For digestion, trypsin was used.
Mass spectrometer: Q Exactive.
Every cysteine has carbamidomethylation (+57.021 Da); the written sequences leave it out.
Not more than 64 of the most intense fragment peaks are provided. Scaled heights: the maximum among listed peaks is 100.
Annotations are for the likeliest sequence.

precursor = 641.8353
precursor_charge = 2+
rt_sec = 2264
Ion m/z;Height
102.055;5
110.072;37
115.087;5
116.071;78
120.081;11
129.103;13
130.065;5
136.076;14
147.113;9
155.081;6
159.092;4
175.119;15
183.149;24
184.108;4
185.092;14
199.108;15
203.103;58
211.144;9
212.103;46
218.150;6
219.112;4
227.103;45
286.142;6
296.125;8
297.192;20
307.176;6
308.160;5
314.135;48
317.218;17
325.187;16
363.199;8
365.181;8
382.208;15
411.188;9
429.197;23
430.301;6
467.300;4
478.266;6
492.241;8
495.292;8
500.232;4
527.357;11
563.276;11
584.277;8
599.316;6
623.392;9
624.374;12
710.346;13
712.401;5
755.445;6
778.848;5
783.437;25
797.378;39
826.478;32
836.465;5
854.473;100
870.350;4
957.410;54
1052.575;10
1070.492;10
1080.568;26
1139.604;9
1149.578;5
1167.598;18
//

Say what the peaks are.
116.071 = y1 | 203.103 = y2 | 429.197 = y4 | 500.232 = y5 | 599.316 = b5 | 712.401 = b6 | 783.437 = b7 | 854.473 = b8 | 1080.568 = b10 | 1167.598 = b11 | 185.092 = y2-H2O | 314.135 = y3-H2O | 411.188 = y4-H2O | 382.208 = b3-NH3 | 836.465 = b8-H2O | 1149.578 = b11-H2O | 102.055 = a1 | 755.445 = a7 | 826.478 = a8 | 1052.575 = a10 | 1139.604 = a11 | 199.108 = internal PE-CO | 227.103 = internal PE

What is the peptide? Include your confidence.
ELRAELAAPESP
Probability correct: 99%
Likely interfering peptide: GGPLCSFAETSR (2+), giving 175.119 = y1 | 212.103 = b3 | 325.187 = b4 | 363.199 = y3 | 492.241 = y4 | 563.276 = y5 | 710.346 = y6 | 797.378 = y7 | 957.410 = y8 | 1070.492 = y9